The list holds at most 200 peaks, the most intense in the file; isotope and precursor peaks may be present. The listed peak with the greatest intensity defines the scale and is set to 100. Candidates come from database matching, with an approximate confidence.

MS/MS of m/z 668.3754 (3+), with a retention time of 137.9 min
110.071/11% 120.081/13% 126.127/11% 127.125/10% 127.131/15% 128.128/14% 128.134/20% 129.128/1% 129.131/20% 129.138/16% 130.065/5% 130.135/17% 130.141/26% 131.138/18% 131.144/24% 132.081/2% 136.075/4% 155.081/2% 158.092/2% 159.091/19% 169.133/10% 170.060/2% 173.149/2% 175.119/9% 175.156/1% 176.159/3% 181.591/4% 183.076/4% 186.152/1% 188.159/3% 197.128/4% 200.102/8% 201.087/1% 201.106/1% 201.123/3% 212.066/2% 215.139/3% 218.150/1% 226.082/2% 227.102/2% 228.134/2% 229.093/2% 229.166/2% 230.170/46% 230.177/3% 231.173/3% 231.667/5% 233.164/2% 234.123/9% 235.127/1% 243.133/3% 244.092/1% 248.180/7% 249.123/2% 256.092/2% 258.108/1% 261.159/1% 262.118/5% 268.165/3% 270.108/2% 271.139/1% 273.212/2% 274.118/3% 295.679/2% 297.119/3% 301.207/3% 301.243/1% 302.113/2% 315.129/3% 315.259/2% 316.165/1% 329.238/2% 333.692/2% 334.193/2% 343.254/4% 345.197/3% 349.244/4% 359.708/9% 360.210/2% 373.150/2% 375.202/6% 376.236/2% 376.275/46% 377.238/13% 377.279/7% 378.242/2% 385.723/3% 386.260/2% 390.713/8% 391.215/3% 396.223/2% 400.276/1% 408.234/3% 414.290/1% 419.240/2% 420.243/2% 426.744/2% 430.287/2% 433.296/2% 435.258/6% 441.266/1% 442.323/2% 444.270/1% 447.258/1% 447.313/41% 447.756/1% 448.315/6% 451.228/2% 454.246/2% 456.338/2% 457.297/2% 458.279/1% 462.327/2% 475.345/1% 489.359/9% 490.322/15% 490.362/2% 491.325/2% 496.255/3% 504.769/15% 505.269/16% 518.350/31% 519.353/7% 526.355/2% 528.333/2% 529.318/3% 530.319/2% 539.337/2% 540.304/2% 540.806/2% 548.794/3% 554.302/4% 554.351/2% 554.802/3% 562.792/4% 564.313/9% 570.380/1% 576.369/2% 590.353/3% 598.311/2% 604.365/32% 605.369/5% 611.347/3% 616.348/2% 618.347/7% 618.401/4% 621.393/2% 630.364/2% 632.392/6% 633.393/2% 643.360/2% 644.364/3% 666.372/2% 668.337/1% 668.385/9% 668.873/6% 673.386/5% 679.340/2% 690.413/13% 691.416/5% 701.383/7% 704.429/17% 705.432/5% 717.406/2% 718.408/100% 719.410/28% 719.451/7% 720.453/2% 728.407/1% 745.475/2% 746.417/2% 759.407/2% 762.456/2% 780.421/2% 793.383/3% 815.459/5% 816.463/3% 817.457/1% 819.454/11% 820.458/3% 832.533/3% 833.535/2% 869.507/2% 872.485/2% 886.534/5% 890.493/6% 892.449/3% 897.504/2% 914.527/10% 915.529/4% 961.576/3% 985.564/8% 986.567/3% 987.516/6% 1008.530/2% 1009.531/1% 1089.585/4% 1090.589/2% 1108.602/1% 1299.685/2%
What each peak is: 376.275 y1; 447.313 y2; 518.350 y3; 704.429 y4; 819.454 y5; 890.493 y6; 1089.585 y8; 643.360 y10^2; 505.269 y12^3; 377.238 b1; 490.322 b2; 604.365 b3; 718.408 b4; 815.459 b5; 914.527 b6; 985.564 b7; 1299.685 b10; 430.287 y2-NH3; 872.485 y6-H2O; 701.383 b4-NH3; 897.504 b6-NH3; 349.244 a1; 462.327 a2; 576.369 a3; 690.413 a4; 886.534 a6; 169.133 internal-PV-CO; 197.128 internal-PV; 200.102 internal-AQ; 228.134 internal-IN; 229.093 internal-NN; 268.165 internal-PVA; 271.139 internal-AQA; 274.118 internal-DW-CO; 302.113 internal-DW; 315.129 internal-QAD; 373.150 internal-ADW; 396.223 internal-PVAQ; 120.081 imm(F); 159.091 imm(W); 230.170 tag ion; 126.127 tag reporter; 127.125 tag reporter; 127.131 tag reporter; 128.128 tag reporter; 128.134 tag reporter; 129.128 tag reporter; 129.131 tag reporter; 129.138 tag reporter; 130.135 tag reporter; 130.141 tag reporter; 131.138 tag reporter; 131.144 tag reporter; 201.106 internal-AQ 13C; 231.173 tag ion 13C; 377.279 y1 13C; 378.242 b1 13C; 448.315 y2 13C; 491.325 b2 13C; 519.353 y3 13C; 605.369 b3 13C; 691.416 a4 13C; 705.432 y4 13C; 719.410 b4 13C; 816.463 b5 13C; 820.458 y5 13C; 915.529 b6 13C; 986.567 b7 13C; 1090.589 y8 13C
Call: (tmt)-FINNPVAQADWAAK(tmt)
Match probability: 0.99
PTMs: a TMT 6/10/11-plex tag on the N-terminus and a TMT 6/10/11-plex tag on K14
Elemental formula: C87[13C]8H145N21[15N]2O24
Intensity explained: 67%
Bonds covered: 13 of 13
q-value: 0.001
Measured neutral mass: 2002.104 Da
Termini: one end was not made by the enzyme
Residues the ladder does not order: none

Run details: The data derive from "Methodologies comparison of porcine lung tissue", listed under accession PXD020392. Derived from Sus scrofa domesticus. The digesting enzyme was trypsin. Note that the data were acquired on Orbitrap Fusion Lumos with HCD fragmentation.